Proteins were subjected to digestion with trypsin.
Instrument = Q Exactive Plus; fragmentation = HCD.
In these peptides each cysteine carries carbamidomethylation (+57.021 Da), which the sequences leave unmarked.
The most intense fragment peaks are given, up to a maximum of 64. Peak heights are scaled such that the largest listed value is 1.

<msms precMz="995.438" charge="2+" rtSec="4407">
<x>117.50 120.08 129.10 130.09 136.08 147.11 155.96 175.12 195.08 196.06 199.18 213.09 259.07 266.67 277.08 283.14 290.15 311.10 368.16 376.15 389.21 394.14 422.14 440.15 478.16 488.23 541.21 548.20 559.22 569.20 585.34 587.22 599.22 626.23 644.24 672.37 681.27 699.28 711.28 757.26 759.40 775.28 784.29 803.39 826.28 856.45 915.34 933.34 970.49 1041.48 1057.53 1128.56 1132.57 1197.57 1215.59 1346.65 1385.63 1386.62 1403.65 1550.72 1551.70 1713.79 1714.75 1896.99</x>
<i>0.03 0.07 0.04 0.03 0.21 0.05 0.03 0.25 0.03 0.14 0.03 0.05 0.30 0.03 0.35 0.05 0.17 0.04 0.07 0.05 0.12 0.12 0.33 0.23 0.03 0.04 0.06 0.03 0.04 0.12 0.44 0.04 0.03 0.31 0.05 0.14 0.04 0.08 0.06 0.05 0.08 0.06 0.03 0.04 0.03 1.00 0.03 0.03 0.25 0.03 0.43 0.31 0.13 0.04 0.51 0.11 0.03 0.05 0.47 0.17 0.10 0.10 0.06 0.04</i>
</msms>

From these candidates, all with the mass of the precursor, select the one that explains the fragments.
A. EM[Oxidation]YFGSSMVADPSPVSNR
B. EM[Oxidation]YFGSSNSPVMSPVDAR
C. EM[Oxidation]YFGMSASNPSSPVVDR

The answer is C, EM[Oxidation]YFGMSASNPSSPVVDR. The b and y ion matches total 9 for A, 9 for B and 20 for C.

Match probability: 0.99
Peak identities: 175.12 -> y1, 290.15 -> y2, 389.21 -> y3, 585.34 -> y5, 672.37 -> y6, 759.40 -> y7, 856.45 -> y8, 970.49 -> y9, 1057.53 -> y10, 1128.56 -> y11, 1215.59 -> y12, 1403.65 -> y14, 1550.72 -> y15, 1713.79 -> y16, 277.08 -> b2, 440.15 -> b3, 587.22 -> b4, 644.24 -> b5, 775.28 -> b6, 933.34 -> b8, 1386.62 -> y14-NH3, 213.09 -> b2-CH4SO, 259.07 -> b2-H2O, 376.15 -> b3-CH4SO, 422.14 -> b3-H2O, 569.20 -> b4-H2O, 626.23 -> b5-H2O, 711.28 -> b6-CH4SO, 757.26 -> b6-H2O, 915.34 -> b8-H2O, 559.22 -> a4, 311.10 -> int M[Oxidation]Y, 368.16 -> int YFG, 120.08 -> F immonium, 136.08 -> Y immonium